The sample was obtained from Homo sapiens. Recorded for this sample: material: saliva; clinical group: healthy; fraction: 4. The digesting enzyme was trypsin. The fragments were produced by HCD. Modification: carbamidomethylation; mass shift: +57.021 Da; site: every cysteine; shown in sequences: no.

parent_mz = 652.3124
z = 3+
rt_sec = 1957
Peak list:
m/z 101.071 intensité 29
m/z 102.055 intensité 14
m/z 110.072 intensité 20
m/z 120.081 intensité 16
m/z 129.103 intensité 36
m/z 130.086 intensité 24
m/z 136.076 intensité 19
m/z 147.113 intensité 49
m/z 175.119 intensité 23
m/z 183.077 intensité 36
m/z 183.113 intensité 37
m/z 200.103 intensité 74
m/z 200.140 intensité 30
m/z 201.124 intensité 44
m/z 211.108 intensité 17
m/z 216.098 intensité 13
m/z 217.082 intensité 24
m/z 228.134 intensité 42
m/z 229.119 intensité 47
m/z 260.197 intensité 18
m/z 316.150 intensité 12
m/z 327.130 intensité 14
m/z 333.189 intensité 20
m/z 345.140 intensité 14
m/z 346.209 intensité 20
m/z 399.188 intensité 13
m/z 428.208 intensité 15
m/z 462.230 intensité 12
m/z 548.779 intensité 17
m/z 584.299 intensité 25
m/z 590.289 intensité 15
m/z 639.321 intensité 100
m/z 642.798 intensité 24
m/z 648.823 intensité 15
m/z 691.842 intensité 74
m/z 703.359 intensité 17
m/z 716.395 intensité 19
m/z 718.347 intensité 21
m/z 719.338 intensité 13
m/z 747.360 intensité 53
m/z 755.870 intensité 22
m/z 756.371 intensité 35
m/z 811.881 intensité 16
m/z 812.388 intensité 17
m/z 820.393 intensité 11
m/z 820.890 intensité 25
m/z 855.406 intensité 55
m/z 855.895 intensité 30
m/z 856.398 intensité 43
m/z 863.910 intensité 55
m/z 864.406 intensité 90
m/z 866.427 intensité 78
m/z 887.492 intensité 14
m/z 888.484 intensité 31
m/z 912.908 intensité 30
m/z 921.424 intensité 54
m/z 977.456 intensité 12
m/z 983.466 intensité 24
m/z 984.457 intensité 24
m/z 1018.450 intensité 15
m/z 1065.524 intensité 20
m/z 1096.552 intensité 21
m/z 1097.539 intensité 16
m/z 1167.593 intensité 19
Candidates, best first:
#1 LN[Deamidated]SEQSQALQHQQETGR, strong, 85%
#2 LNSEQ[Deamidated]SQALQHQQETGR, very weak, 10%
Modified residues: deamidation on N2
Elemental formula: C78H127N27O32
Monoisotopic mass: 1953.9140 Da
Bond coverage: 14 of 16
Protein: Envoplakin (EVPL, Q92817)
Position in protein: 69-85
Neutral mass: 1953.915 Da
Order taken from the database: S6-Q7, T15-G16
Explained peaks under the best match:
mz,ion
639.321,y11-H2O++
864.406,y15++ isotope
200.103,int(QA)
691.842,y12++
855.406,y7
863.910,y15++
921.424,y16++
747.360,b13++
229.119,b2
201.124,a2
756.371,y13++ isotope
912.908,y16-NH3++
101.071,Imm-Q
584.299,y10++
983.466,y8
217.082,int(SE)
175.119,y1
755.870,y13++
1096.552,y9
718.347,y6
110.072,Imm-H
333.189,y3
1167.593,y10
812.388,b14++ isotope
211.108,b2-H2O
548.779,y9++
811.881,b14++
590.289,y5
428.208,y7++
102.055,Imm-E
345.140,int(SEQ)
327.130,int(SEQ-H2O)
216.098,int(QS)
316.150,b3
462.230,y4
820.393,y14++